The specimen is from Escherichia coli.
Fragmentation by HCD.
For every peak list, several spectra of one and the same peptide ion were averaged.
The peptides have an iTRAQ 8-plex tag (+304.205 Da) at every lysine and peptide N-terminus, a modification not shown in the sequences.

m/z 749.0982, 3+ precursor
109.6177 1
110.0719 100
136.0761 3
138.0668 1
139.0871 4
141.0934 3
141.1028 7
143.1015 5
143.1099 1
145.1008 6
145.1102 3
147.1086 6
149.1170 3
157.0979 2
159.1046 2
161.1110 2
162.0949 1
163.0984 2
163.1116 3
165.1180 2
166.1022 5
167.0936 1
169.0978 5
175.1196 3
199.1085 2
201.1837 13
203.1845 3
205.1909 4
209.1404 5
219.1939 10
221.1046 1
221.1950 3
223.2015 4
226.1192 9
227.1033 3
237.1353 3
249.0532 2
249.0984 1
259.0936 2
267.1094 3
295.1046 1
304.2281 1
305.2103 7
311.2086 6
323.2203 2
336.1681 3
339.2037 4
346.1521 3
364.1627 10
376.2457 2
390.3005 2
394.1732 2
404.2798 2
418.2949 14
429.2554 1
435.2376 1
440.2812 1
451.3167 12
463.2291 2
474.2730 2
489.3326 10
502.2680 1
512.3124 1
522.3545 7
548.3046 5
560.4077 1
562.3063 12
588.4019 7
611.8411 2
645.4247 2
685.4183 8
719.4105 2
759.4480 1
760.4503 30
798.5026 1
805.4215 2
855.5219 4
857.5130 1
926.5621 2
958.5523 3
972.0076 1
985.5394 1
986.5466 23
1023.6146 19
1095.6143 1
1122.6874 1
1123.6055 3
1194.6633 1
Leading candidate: LAVGDPEHVPAGIYAK
Reliability: 99%
PTMs: only the fixed ones
Formula: C89[13C]14H165N25[15N]2O28
Explained intensity: 71%
Bonds covered: 14 of 15
Source protein: Molybdate-binding protein ModA (modA, P37329)
Protein positions: 139-154
Organism: Escherichia coli
Stretches of unproven order: P6-E7
Peak annotations:
- 110.0719: imm. H
- 136.0761: imm. Y
- 141.1028: PA-CO internal
- 157.0979: VG internal
- 169.0978: PA internal
- 199.1085: PE-CO internal
- 209.1404: HV-CO internal
- 226.1192: PAG internal
- 227.1033: PE internal
- 237.1353: HV internal
- 249.0984: EH-H2O internal
- 267.1094: EH internal
- 305.2103: intact tag
- 339.2037: PAGI internal
- 346.1521: PEH-H2O internal
- 364.1627: PEH internal
- 390.3005: a1
- 418.2949: b1
- 451.3167: y1
- 463.2291: PEHV internal
- 489.3326: b2
- 502.2680: PAGIY internal
- 512.3124: y7 2+
- 522.3545: y2
- 560.4077: a3
- 562.3063: b8 2+
- 588.4019: b3
- 611.8411: b9 2+
- 645.4247: b4
- 685.4183: y3
- 760.4503: b5
- 798.5026: y4
- 855.5219: y5
- 926.5621: y6
- 958.5523: a7
- 986.5466: b7
- 1023.6146: y7
- 1095.6143: a8
- 1122.6874: y8
- 1123.6055: b8